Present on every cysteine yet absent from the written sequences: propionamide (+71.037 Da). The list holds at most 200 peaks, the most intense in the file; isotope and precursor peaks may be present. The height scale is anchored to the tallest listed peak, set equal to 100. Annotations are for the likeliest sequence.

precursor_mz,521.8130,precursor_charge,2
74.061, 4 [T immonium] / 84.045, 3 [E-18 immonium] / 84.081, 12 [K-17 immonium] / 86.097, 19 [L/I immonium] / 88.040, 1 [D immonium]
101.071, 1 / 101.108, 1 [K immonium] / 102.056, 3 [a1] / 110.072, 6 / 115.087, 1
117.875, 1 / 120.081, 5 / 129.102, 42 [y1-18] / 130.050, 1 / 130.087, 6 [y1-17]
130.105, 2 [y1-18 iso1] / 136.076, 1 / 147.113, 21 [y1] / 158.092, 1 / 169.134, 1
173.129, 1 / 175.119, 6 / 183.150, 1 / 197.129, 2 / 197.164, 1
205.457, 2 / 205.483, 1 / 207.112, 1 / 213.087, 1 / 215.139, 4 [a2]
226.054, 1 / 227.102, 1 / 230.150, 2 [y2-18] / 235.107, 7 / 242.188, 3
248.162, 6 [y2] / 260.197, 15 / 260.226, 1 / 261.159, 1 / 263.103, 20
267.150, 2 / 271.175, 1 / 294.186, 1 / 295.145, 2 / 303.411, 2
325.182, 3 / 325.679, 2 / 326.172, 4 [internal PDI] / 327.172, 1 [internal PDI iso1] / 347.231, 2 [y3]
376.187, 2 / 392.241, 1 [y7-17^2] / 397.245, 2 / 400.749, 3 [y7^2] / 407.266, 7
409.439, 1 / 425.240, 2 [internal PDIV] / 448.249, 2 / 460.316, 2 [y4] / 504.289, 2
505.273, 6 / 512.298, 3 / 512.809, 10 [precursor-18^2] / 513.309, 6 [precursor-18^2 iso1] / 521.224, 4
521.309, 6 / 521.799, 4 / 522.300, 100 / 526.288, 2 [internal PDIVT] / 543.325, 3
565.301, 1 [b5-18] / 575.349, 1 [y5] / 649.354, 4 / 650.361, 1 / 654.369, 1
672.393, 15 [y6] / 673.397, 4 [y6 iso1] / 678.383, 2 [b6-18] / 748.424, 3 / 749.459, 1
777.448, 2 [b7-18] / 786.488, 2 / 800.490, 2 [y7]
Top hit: ELKPDIVTK (prob. 0.99)
Calculated mass: 1041.6070 Da; Matched intensity: 43%; Bond coverage: 7 of 8; Organism: Homo sapiens; Stretches of unproven order: E1-L2

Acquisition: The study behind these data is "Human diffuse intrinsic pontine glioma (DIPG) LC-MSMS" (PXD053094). The sample derives from Homo sapiens. Experimental condition: material: anti-Flag immunoprecipitate from whole-cell lysate; extract: Flag affinity pull-down, SDS-PAGE gel bands. Digestion enzyme: trypsin. The measurements used Q Exactive HF as the mass spectrometer and HCD for fragmentation.